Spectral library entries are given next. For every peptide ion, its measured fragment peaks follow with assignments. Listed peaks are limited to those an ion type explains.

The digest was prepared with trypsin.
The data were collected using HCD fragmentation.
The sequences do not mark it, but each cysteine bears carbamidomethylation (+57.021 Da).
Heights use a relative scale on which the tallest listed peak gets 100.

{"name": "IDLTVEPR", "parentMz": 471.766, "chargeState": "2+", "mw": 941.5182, "moz": [158.093,175.119,187.144,197.129,201.123,215.139,229.118,254.161,255.145,272.172,312.156,330.165,342.203,383.201,384.191,401.214,406.222,425.242,443.251,500.283,583.320,601.330,696.405,714.414,811.430,829.441], "int": [4,11,7,2,37,7,52,1,28,100,7,7,4,2,2,13,2,5,2,46,1,94,5,78,8,81], "assignment": ["y1-NH3","y1","int(LT-CO)","int(LT-H2O)","a2","int(LT)","b2","y2-H2O","y2-NH3","y2","int(DLT-H2O)","int(DLT)","b3","y3-H2O","y3-NH3","y3","y7-H2O^2","b4-H2O","b4","y4","y5-H2O","y5","y6-H2O","y6","y7-H2O","y7"]}
Confidence in the match: 0.99

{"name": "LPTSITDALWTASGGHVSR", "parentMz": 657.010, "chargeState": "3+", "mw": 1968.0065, "moz": [159.092,171.113,175.119,183.149,187.144,199.107,201.123,211.143,215.139,249.642,288.119,350.182,361.221,381.213,399.225,427.218,436.224,498.278,520.753,529.265,555.307,612.321,615.297,699.353,728.379,770.390,781.407,799.424,854.418,871.438,894.500,1039.508,1057.516,1170.589], "int": [80,5,13,16,46,5,11,10,28,4,11,10,10,15,13,5,10,9,5,5,5,38,11,88,10,85,14,30,9,100,9,13,48,13], "assignment": ["imm W","int(PT-CO)","y1","a2","int(IT-CO)","int(PT)","int(SI)","b2","int(IT)","y4^2","int(TDA)","y7^2","y3","b4-H2O","b4","y9-H2O^2","y9^2","y4","y10-NH3^2","y10^2","y5","y6","int(PTSITD)","y7","b7","y8","b8-H2O","b8","y9-NH3","y9","b9-H2O","y10-H2O","y10","y11"]}
Confidence in the match: 0.99

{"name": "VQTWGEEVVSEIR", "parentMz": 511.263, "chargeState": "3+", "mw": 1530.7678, "moz": [158.092,159.092,171.149,175.119,187.071,187.107,199.144,201.124,211.107,217.082,228.134,229.118,259.093,260.140,271.177,288.135,288.203,311.170,316.114,329.181,345.156,373.151,417.245,474.199,497.250,502.197,504.278,515.259,554.273,585.333,603.345,683.314,701.320,702.418,812.362,830.369,911.422,929.427,1017.521], "int": [4,5,5,17,6,4,2,4,4,4,12,2,2,6,9,9,44,6,8,8,4,6,13,2,5,6,100,4,4,2,82,6,7,21,10,9,2,4,8], "assignment": ["y1-NH3","imm W","int(VV-CO)","y1","int(GE)","int(VS)","int(VV)","int(EV-CO)","b2-NH3","int(SE)","b2","int(EV)","int(EE)","int(TW-CO)","y2-NH3","int(TW)","y2","b3-H2O","int(GEE)","b3","int(TWG)","int(WGE)","y3","int(TWGE)","b4-H2O","int(WGEE)","y4","b4","b5-H2O","y5-H2O","y5","b6-H2O","b6","y6","b7-H2O","b7","b8-H2O","b8","y9"]}
Confidence in the match: 0.99

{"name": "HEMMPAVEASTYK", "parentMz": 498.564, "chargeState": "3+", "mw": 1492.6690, "moz": [141.102,147.113,159.076,169.097,173.092,201.087,201.123,229.117,239.113,249.099,267.108,292.165,300.157,310.177,313.625,380.138,398.148,411.223,501.193,511.177,529.189,569.292,669.284,679.272,680.325,697.278,796.347,797.406,868.437], "int": [3,16,11,6,2,4,11,8,7,4,34,4,3,27,6,31,49,12,13,2,100,42,7,2,21,54,7,21,7], "assignment": ["int(PA-CO)","y1","int(AS)","int(PA)","int(EA-CO)","int(EA)","int(VE-CO)","int(VE)","a2","b2-H2O","b2","y2-H2O","int(AVE)","y2","b5^2","b3-H2O","b3","y3","a4","b4-H2O","b4","y5","a6","b6-H2O","y6-H2O","b6","b7","y7","y8"]}
Confidence in the match: 0.99

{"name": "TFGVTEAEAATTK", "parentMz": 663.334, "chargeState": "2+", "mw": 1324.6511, "moz": [147.112,157.096,177.102,201.086,203.104,205.096,213.086,221.128,231.097,248.160,249.123,258.145,288.133,306.145,349.209,377.218,405.213,420.246,491.283,620.326,691.359,820.399,903.436,921.452,1020.526,1059.529,1077.543], "int": [6,2,3,3,1,3,2,100,2,3,32,3,2,41,10,13,3,8,16,7,19,15,3,58,7,4,45], "assignment": ["y1","int(GV)","int(FG-CO)","int(EA)","int(TT)","int(FG)","int(TE-H2O)","a2","int(TE)","y2","b2","int(GVT)","b3-H2O","b3","y3","a4","b4","y4","y5","y6","y7","y8","y9-H2O","y9","y10","y11-H2O","y11"]}
Confidence in the match: 0.99

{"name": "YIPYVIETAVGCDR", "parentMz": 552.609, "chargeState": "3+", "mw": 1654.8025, "moz": [173.092,175.119,215.138,233.128,243.135,249.160,261.123,263.138,273.120,277.154,290.145,303.636,360.191,450.175,473.275,490.172,507.197,602.317,606.264,636.342,677.302,778.352,889.388,907.393,1002.467,1020.478,1119.552], "int": [7,22,3,38,3,73,60,2,2,13,3,2,53,11,11,6,100,11,64,9,25,33,6,25,6,18,16], "assignment": ["int(TA)","y1","int(IE-CO)","int(PY-CO)","int(IE)","a2","int(PY)","int(YV)","y2-NH3","b2","y2","y5^2","int(PYV)","y3","int(IPYV)","y4-NH3","y4","int(PYVIE)","y5","b5","y6","y7","y8-H2O","y8","y9-H2O","y9","y10"]}
Confidence in the match: 0.99